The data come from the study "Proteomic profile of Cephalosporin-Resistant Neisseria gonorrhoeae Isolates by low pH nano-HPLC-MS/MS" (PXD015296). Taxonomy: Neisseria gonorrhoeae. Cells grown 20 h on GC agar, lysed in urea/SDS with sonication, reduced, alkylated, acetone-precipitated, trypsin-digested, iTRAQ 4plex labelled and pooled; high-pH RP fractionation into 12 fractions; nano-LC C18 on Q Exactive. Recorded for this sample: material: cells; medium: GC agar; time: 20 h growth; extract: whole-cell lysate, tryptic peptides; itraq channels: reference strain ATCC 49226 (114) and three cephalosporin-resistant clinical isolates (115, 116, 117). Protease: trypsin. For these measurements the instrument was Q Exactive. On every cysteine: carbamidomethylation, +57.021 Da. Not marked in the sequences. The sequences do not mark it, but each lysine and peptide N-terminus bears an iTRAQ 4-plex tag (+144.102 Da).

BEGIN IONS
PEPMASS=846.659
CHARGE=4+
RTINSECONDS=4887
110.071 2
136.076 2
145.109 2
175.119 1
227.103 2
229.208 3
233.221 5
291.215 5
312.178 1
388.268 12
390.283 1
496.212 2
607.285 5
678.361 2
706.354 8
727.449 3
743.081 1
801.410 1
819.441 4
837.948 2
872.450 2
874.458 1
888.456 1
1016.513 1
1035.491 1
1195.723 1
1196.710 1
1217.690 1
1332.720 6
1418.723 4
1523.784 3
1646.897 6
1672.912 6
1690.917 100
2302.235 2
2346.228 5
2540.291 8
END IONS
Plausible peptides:
- EFEGVISQYQSNDENSNIEIESPEIPK | low, 60%
Observed mass: 3382.607 Da
Fragment matches: immonium Y (136.076), cleaved tag (145.109), y1 (291.215), y2 (388.268), b4 (607.285), a5 (678.361), b5 (706.354), y5 (727.449), b6 (819.441), b7-18 (888.456), b8-18 (1016.513)